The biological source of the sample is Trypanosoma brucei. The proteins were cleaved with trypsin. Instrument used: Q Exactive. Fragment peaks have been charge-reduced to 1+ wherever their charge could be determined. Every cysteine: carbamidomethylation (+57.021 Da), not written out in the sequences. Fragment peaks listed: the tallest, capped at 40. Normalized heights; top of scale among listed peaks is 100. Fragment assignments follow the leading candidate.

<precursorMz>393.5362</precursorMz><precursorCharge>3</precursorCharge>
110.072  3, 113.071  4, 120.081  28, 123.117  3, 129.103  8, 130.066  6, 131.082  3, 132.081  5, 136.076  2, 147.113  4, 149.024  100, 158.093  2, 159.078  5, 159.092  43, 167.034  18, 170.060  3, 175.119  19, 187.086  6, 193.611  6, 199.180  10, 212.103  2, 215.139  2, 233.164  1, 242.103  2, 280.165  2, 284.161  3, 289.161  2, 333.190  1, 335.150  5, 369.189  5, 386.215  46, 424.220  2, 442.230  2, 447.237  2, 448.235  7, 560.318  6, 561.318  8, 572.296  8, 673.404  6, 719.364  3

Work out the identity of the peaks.
y1 +R 175.119, y2 +N 289.161, y3 +P 386.215, y3^2 193.611, y4 +W 572.296, y5 +F 719.364, b2 +GT 159.078, y1-NH3 158.093, y3-NH3 369.189, b5-H2O 442.230, a2 131.082, int PN 212.103, int TL 215.139, int LFW 447.237, imm. F 120.081, imm. W 159.092

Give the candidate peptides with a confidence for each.
GTSTLFWPNR (confidence 99%)

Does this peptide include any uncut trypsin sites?
None.

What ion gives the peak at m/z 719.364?
The signal at m/z 719.364 corresponds to y5, namely the last 5 residues (FWPNR), charge 1+.

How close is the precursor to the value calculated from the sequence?
The error is -1.0 ppm relative to the theoretical m/z of 393.5366.

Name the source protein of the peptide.
3-methylcrotonyl-CoA carboxylase, putative (Tb08.10K10.840, Q57YQ4), residues 493 to 502.